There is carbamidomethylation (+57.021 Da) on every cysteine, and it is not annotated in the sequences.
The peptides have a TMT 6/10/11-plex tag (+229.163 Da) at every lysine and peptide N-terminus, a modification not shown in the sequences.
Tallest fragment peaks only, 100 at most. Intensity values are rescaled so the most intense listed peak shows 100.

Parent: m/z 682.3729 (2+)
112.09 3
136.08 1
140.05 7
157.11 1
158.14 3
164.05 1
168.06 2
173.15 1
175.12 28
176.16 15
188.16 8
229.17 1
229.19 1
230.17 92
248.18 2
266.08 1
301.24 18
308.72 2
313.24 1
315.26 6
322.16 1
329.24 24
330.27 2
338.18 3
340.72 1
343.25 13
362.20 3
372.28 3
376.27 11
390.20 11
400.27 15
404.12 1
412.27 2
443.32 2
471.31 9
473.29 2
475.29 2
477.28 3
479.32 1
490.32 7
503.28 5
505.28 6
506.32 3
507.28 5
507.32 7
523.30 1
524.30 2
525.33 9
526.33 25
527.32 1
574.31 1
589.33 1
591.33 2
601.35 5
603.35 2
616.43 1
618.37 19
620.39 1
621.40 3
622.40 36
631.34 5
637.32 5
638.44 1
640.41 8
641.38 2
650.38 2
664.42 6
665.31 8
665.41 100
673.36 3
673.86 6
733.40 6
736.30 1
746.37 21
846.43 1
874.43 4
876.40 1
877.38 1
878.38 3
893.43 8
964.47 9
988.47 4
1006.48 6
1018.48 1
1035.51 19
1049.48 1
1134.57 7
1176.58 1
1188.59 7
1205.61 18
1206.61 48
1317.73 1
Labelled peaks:
230.17 → tag ion
301.24 → a1
329.24 → b1
372.28 → a2
376.27 → y1
400.27 → b2
404.12 → int(CN[Deamidated]Q)
443.32 → a3
471.31 → b3
473.29 → y2-NH3
490.32 → y2
601.35 → y3-NH3
603.35 → a4
618.37 → y3
631.34 → b4
673.36 → p-H2O++
673.86 → p-NH3++
733.40 → y4
746.37 → b5
846.43 → a6
874.43 → b6
876.40 → y5-NH3
893.43 → y5
964.47 → y6
988.47 → b7
1018.48 → y7-NH3
1035.51 → y7
Ranking:
  VAACN[Deamidated]QNK - almost certain
Elemental formula: C51[13C]8H100N14[15N]2O18S; Calculated mass: 1362.7331 Da; Intensity explained: 39%; Precursor neutral mass: 1362.731 Da; Order not shown by the fragments: none

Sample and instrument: The biological material was derived from Nematostella vectensis. Experimental condition: material: decellularized mesoglea (extracellular matrix). Cleavage enzyme: trypsin. Analysis was carried out on Q Exactive.